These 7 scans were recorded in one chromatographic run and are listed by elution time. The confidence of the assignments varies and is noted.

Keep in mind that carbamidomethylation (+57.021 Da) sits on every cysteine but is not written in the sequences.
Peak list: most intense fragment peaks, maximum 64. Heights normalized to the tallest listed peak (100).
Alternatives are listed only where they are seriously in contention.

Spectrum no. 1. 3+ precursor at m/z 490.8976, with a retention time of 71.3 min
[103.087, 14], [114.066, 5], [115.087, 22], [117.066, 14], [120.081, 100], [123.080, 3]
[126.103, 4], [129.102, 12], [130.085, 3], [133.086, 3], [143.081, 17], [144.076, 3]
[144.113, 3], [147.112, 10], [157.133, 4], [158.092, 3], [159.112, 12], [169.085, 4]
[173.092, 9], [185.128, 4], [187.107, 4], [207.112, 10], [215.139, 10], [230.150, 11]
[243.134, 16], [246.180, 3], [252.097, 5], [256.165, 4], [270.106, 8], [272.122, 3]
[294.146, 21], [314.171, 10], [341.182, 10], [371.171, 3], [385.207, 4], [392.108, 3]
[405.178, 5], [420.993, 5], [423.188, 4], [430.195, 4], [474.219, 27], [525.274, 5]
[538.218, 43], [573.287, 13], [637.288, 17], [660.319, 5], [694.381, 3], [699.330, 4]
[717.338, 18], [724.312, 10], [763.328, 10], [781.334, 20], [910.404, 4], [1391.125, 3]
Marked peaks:
y1 +K 147.11
y2 +M(ox) 294.15
y3 +E 423.19
y4 +D 538.22
y5 +V 637.29
y6 +S 724.31
y7 +G 781.33
b2 +AA 143.08
b3 +I 256.17
b4 +E 385.21
y1-H2O 129.10
y1-NH3 130.09
y2-CH4SO 230.15
y3-H2O 405.18
y4-CH4SO 474.22
y5-CH4SO 573.29
y6-CH4SO 660.32
y7-CH4SO 717.34
y7-H2O 763.33
y8-H2O 910.40
b6-H2O 525.27
a2 115.09
AI-CO internal 157.13
SV-CO internal 159.11
AI internal 185.13
SV internal 187.11
IE-CO internal 215.14
IE internal 243.13
AIE internal 314.17
DEM(ox) internal 392.11
immonium F 120.08
Sequence: AAIEASFGSVDEM(ox)K
P(correct): 0.99
Not ruled out: none found
Mods: oxidation on M13; Calculated mass: 1469.6708 Da; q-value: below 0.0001

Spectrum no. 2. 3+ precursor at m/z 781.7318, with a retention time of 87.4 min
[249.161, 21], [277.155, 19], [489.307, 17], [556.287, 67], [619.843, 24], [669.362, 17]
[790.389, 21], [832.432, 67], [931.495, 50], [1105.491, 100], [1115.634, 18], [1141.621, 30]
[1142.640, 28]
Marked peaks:
y6 669.36
y7 +Y 832.43
y8 +V 931.50
y10 +PL 1141.62
y11++ +P 619.84
b2 +YL 277.16
b5 +AAH 556.29
b7 +YA 790.39
b10 +AED 1105.49
a2 249.16
LVYI internal 489.31
Sequence: YLAAHYAAEDPPLVYINHSAK
P(correct): 0.90
Not ruled out: none found
Mods: none; Calculated mass: 2342.1695 Da; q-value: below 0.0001

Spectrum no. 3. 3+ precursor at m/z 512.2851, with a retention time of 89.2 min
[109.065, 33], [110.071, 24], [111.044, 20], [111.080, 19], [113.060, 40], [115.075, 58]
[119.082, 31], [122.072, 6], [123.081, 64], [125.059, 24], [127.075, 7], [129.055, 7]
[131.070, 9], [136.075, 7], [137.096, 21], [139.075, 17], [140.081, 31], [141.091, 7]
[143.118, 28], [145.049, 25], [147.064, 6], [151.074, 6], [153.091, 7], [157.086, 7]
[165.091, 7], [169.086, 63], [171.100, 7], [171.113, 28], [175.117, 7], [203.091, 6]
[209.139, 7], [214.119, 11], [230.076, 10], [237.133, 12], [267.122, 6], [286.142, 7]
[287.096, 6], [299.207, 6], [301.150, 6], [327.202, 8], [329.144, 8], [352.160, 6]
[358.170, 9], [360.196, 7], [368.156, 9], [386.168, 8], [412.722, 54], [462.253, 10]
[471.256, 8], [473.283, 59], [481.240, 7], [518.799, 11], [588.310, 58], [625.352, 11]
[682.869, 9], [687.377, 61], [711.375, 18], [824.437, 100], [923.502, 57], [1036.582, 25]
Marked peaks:
y1 +R 175.12
y4 +GAG 360.20
y5 +L 473.28
y6 +D 588.31
y7 +V 687.38
y8 +H 824.44
y8++ 412.72
y9 +V 923.50
y9++ 462.25
y10 +L 1036.58
y10++ 518.80
y13++ +GGV 625.35
y14++ +D 682.87
y15++ +G 711.38
b2 +LG 171.11
b3 +D 286.14
b6-H2O 481.24
a2 143.12
VH-CO internal 209.14
GGV internal 214.12
GDG internal 230.08
VH internal 237.13
GDGG internal 287.10
GGVL internal 327.20
DGGV internal 329.14
HVD internal 352.16
immonium H 110.07
Sequence: LGDGGVLVHVDLGAGR
P(correct): 0.99
Not ruled out: none found
Mods: none; Calculated mass: 1533.8263 Da; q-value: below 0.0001

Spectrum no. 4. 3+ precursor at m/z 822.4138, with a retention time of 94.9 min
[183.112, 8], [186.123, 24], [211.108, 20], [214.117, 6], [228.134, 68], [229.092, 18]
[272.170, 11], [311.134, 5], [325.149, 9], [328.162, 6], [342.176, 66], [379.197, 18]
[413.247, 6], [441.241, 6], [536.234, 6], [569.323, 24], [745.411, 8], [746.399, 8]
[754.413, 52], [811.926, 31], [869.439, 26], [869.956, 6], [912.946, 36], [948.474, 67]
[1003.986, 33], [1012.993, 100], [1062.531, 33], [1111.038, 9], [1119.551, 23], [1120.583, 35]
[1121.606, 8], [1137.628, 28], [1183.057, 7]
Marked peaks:
y2 +PR 272.17
y10 1137.63
y10++ 569.32
y13++ +QLE 754.41
y14++ +D 811.93
y15++ +D 869.44
y17++ +AS 948.47
y18++ +E 1012.99
y19++ +V 1062.53
y20++ +N 1119.55
b2 +LN 228.13
b3 +N 342.18
b4 +V 441.24
y13-H2O++ 745.41
y18-H2O++ 1003.99
y20-NH3++ 1111.04
b2-NH3 211.11
b3-NH3 325.15
a4 413.25
NV-CO internal 186.12
NV internal 214.12
NN internal 229.09
NNV internal 328.16
Sequence: LNNVEASDDQLEPEELAGLRPR
P(correct): 0.90
Not ruled out: none found
Mods: none; Calculated mass: 2464.2194 Da; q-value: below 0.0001

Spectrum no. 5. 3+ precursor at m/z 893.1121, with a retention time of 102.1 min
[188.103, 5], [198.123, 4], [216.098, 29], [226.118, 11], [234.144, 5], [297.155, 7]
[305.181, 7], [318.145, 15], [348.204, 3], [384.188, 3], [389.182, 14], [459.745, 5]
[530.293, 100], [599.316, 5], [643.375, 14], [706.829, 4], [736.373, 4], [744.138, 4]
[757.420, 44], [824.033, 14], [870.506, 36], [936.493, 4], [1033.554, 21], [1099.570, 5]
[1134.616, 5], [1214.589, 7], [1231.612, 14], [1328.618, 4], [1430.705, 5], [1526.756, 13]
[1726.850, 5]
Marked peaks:
y2 +SK 234.14
y3 +A 305.18
y5 +PQ 530.29
y6 +L 643.38
y7 +N 757.42
y8 +I 870.51
y9 +Y 1033.55
y10 +T 1134.62
y13 +YDN 1526.76
y15 +TV 1726.85
y22++ 1231.61
b2 +TN 216.10
b13-NH3++ 706.83
a2 188.10
PQ-CO internal 198.12
PQ internal 226.12
PQA internal 297.16
PGY internal 318.15
PLH internal 348.20
PQAS internal 384.19
PGYA internal 389.18
PGYAPL internal 599.32
Sequence: TNPGYAPLHTVYDNTYINLPQASK
P(correct): 0.90
Not ruled out: none found
Mods: none; Calculated mass: 2676.3184 Da; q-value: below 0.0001

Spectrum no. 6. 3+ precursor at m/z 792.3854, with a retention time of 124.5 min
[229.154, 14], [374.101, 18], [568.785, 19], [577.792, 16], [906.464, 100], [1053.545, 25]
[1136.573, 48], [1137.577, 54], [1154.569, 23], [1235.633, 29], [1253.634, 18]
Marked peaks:
y2 +LP 229.15
b9 906.46
b10 +F 1053.55
b11 +T 1154.57
b11++ 577.79
b12 +V 1253.63
b11-H2O 1136.57
b11-H2O++ 568.79
b12-H2O 1235.63
b11-H2O iso1 1137.58
Sequence: VLHLEEGGAFTVSSAEDM(ox)LGSLP
P(correct): 0.60
Not ruled out: none found

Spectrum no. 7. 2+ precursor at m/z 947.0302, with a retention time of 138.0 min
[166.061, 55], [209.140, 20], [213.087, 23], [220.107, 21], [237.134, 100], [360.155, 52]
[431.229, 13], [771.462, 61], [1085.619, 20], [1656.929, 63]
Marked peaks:
y7 771.46
y10 +NSL 1085.62
y15 1656.93
b2 +VH 237.13
a2 209.14
PD internal 213.09
PDF internal 360.16
Sequence: VHPDFVLNSLPDLLSVK
P(correct): 0.60
Not ruled out: none found

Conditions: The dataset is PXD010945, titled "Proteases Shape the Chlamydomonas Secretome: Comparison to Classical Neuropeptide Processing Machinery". The sample was prepared from Chlamydomonas reinhardtii. The sample: material: soluble secretome of mating gametes; extract: SDS-PAGE gel slice, tryptic digest. The sample was digested using trypsin. What were the spectra measured on? Orbitrap Fusion.